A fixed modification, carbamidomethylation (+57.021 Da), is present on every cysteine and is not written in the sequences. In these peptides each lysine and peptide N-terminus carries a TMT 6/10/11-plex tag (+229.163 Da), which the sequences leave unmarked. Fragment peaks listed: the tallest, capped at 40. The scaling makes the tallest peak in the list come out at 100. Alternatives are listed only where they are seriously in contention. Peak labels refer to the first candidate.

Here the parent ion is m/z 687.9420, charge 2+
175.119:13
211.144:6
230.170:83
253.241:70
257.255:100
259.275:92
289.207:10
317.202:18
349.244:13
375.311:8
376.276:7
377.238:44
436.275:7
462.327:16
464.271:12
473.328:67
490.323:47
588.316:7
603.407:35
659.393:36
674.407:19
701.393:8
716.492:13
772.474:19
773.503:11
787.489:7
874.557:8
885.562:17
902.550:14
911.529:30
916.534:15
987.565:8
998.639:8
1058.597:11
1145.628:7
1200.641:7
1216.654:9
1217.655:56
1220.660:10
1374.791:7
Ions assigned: y1 +K at 376.276, y2 +P at 473.328, y4 +GE at 659.393, y5 +I at 772.474, y6 +I at 885.562, y7 +I at 998.639, b1 +F at 377.238, b2 +I at 490.323, b3 +I at 603.407, b4 +I at 716.492, b6 +GE at 902.550, a1 at 349.244, a2 at 462.327, a6 at 874.557, tag ion at 230.170
ID: FIIIGEPK
Conf.: 0.99
Calculated monoisotopic mass: 1373.8688 Da; Precursor error: +0.5 ppm; Bond coverage: 6 of 7; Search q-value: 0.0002; From protein: Uncharacterized protein (MGAL_10B086313, A0A8B6H7L9); Position in protein: 925-932; Species: Mytilus galloprovincialis

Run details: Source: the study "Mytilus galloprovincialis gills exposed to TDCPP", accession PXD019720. Sample species: Mytilus galloprovincialis. The sample: run type: fraction series; material: gills; mixed conditions: control, solvent control (acetone) and TDCPP 10 µg/L at 7 and 28 days; extract: high pH reversed-phase peptide fraction; fraction: fraction 7. The proteins underwent trypsin digestion. Instrument for these spectra: LTQ Orbitrap Elite.